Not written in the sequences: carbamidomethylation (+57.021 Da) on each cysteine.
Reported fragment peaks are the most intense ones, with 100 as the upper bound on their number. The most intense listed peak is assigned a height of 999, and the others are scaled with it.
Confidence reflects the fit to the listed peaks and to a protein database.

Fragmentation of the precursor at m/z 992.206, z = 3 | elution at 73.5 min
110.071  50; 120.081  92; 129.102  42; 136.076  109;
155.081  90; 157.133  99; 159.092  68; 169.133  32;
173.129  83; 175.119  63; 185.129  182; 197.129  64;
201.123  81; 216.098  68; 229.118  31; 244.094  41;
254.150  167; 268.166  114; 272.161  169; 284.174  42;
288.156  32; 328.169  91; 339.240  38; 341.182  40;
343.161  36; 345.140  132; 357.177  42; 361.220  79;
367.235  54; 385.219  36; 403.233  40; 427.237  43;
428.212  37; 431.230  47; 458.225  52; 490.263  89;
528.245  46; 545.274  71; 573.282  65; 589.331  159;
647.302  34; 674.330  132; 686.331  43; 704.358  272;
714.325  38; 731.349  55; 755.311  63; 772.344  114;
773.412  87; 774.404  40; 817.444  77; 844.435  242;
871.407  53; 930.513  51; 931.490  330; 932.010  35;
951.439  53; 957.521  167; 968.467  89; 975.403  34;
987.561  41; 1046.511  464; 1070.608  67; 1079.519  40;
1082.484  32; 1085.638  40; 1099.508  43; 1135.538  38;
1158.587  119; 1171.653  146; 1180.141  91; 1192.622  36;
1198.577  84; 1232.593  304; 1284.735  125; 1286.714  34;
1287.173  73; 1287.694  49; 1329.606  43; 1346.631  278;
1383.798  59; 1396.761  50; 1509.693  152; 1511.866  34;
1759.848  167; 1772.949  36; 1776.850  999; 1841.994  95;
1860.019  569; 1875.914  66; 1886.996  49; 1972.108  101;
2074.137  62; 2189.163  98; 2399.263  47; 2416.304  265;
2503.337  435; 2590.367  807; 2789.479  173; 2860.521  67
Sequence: IASLSSGGLDTLPHNGAVLTLLAVTGMTHK
Assignment confidence: 0.99
Modifications: none
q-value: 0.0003
Observed mass: 2973.596 Da
Stretches of unproven order: I1-A2, L4-S5, G8-L9, T11-L12, P13-N15, G16-A17, A23-V24, G26-M27, H29-K30
Ions assigned:
110.071,Imm-H
129.102,y1-H2O
157.133,a2
173.129,internal SL-CO
185.129,b2
201.123,internal SL
229.118,internal LD
254.150,b3-H2O
272.161,b3
284.174,y2
288.156,internal SLS
343.161,internal GGLD
367.235,b4-H2O
385.219,y3
573.282,y5
674.330,y6
844.435,y8
930.513,y18²⁺
957.521,y9
1070.608,y10
1171.653,y11
1180.141,y23²⁺
1284.735,y12
1383.798,y13
1511.866,y15
1841.994,y18-H2O
1860.019,y18
1886.996,b20-H2O
2074.137,y20
2189.163,y21
2399.263,y24-NH3
2416.304,y24
2503.337,y25

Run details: Peptides were generated by digestion with trypsin. The spectra were recorded on Orbitrap Exploris 480.